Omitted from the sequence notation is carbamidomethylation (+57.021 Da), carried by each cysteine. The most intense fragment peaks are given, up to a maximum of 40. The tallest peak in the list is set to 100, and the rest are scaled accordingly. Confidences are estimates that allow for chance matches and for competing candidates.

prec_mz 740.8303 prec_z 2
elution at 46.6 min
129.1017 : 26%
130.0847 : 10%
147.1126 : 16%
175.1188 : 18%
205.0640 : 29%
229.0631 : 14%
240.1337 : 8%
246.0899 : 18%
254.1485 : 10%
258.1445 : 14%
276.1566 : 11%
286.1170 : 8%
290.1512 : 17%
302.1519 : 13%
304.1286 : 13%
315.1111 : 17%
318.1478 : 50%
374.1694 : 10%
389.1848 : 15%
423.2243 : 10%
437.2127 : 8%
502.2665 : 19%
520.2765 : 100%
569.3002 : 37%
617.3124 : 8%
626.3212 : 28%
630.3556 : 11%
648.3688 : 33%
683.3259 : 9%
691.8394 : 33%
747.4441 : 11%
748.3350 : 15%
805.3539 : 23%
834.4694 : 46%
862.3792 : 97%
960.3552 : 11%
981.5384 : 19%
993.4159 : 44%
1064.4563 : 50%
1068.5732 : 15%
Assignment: MNS(ph)SFSVKPFEK, 98%
Modified residues: phosphorylation on S3
Formula: C63H98N15O22PS
Calculated mass: 1479.6469 Da
Explained intensity: 53%
From protein: C-myc promoter-binding protein (DENND4A, Q7Z401)
Precursor neutral mass: 1479.646 Da
Order taken from the database: M1-N2
Peak assignments: 147.1126 (y1); 276.1566 (y2); 423.2243 (y3); 520.2765 (y4); 648.3688 (y5); 747.4441 (y6); 834.4694 (y7); 981.5384 (y8); 1068.5732 (y9); 246.0899 (b2); 129.1017 (y1-H2O); 130.0847 (y1-NH3); 258.1445 (y2-H2O); 502.2665 (y4-H2O); 630.3556 (y5-H2O); 569.3002 (y10-H3PO4^2); 626.3212 (y11-H3PO4^2); 229.0631 (b2-NH3); 315.1111 (b3-H3PO4); 691.8394 (precursor-H3PO4^2); 374.1694 (internal-PFE)

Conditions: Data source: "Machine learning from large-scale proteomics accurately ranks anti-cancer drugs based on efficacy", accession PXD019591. The sample analysed here came from Homo sapiens. The sample: material: cancer cell line. Proteins were proteolysed with trypsin. Recorded on Q Exactive Plus.